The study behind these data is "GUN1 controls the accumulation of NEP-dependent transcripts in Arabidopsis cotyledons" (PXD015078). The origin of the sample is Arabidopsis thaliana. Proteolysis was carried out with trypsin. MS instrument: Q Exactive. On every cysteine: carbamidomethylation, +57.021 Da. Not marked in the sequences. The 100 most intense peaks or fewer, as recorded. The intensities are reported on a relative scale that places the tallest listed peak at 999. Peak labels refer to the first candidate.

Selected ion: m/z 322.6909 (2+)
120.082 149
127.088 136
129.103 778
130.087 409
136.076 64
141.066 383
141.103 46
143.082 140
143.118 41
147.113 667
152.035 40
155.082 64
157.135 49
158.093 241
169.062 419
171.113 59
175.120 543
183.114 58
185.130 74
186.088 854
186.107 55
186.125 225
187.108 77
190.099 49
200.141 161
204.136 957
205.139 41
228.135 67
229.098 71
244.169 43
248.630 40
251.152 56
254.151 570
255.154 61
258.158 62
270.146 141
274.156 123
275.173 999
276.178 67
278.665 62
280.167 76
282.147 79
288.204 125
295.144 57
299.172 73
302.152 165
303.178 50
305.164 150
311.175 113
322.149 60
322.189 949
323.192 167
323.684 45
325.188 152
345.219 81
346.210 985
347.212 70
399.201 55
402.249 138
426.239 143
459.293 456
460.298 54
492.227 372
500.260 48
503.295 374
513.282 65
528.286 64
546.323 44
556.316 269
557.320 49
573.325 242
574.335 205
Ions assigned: 129.103 -> y1-H2O, 130.087 -> y1-NH3, 143.082 -> internal AA, 147.113 -> y1, 157.135 -> internal IA-CO, 158.093 -> a2, 169.062 -> b2-NH3, 185.130 -> internal IA, 186.088 -> b2, 186.125 -> y2-H2O, 187.108 -> y2-NH3, 200.141 -> internal NI-CO, 204.136 -> y2, 205.139 -> y2 isotope, 228.135 -> internal NI, 275.173 -> y3, 276.178 -> y3 isotope, 282.147 -> b3-NH3, 299.172 -> b3, 346.210 -> y4, 347.212 -> y4 isotope, 459.293 -> y5, 460.298 -> y5 isotope, 556.316 -> y6-NH3, 557.320 -> y6-NH3 isotope
Top candidate: ANIAAGK
Chance of being right: 99%
Monoisotopic mass: 643.3653 Da | Error: +3.0 ppm | Intensity explained: 55% | Backbone bonds with an ion: 5 of 6 | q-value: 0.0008